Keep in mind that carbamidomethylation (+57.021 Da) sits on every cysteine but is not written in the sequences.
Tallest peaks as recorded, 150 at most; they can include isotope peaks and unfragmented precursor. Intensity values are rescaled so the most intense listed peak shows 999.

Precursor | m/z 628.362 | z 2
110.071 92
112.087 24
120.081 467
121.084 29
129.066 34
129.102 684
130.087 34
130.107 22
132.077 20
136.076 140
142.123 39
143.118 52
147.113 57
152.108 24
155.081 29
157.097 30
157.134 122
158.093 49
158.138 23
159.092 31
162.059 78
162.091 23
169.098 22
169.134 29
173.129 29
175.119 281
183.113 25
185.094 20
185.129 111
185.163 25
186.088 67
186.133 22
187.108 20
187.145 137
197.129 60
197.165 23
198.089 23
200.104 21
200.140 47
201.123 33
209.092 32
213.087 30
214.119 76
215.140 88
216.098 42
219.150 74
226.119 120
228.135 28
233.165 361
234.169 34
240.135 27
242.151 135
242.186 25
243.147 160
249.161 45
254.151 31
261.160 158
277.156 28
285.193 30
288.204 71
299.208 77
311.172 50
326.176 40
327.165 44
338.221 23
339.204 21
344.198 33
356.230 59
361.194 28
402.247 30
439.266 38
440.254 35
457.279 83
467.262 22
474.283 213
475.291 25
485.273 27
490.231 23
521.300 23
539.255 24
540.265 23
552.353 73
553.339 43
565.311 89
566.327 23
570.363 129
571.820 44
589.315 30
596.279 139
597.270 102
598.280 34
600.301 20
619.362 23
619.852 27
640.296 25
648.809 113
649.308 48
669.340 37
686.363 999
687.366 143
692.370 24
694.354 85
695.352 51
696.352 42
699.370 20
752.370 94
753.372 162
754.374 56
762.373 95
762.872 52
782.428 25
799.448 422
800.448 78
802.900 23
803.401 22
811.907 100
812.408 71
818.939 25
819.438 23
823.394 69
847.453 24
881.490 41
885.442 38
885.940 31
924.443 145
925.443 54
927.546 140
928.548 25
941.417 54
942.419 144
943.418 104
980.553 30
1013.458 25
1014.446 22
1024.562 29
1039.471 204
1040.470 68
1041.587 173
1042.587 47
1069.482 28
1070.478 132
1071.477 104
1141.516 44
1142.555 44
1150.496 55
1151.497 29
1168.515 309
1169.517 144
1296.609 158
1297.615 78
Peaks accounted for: 175.119 -> y1 | 474.283 -> y3 | 589.315 -> y4 | 686.363 -> y5 | 799.448 -> y6 | 927.546 -> y7 | 1041.587 -> y8 | 521.300 -> y8(2+) | 571.820 -> y9(2+) | 215.140 -> b2 | 457.279 -> b4 | 570.363 -> b5 | 158.093 -> y1-NH3 | 669.340 -> y5-NH3 | 1024.562 -> y8-NH3 | 197.129 -> b2-H2O | 311.172 -> b3-H2O | 439.266 -> b4-H2O | 440.254 -> b4-NH3 | 552.353 -> b5-H2O | 553.339 -> b5-NH3 | 187.145 -> a2 | 619.362 -> parent-H2O(2+) | 619.852 -> parent-NH3(2+) | 356.230 -> NKL internal | 112.087 -> imm(R-NH3) | 159.092 -> imm(W) | 475.291 -> y3+i | 687.366 -> y5+i | 800.448 -> y6+i | 928.548 -> y7+i | 1042.587 -> y8+i
Matches:
- LTNKLPDLWR (secure, 99%)
Modifications: none
Elemental formula: C58H94N16O15
Calculated mass: 1254.7085 Da
Backbone bonds with an ion: 8 of 9
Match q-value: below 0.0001
Protein match: Laminin subunit alpha-3 (LAMA3, Q16787)
Organism: Homo sapiens
Neutral mass: 1254.709 Da
Stretches of unproven order: L8-W9

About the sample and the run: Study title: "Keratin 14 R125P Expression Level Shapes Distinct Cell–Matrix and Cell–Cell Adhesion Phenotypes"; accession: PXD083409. Sample organism: Homo sapiens. Sample details: material: integrin adhesion complexes from keratinocytes; time: 72 h culture; extract: DTBP-crosslinked integrin adhesion complex isolation, in-gel trypsin digestion. The digesting enzyme was trypsin. MS instrument: Q Exactive HF.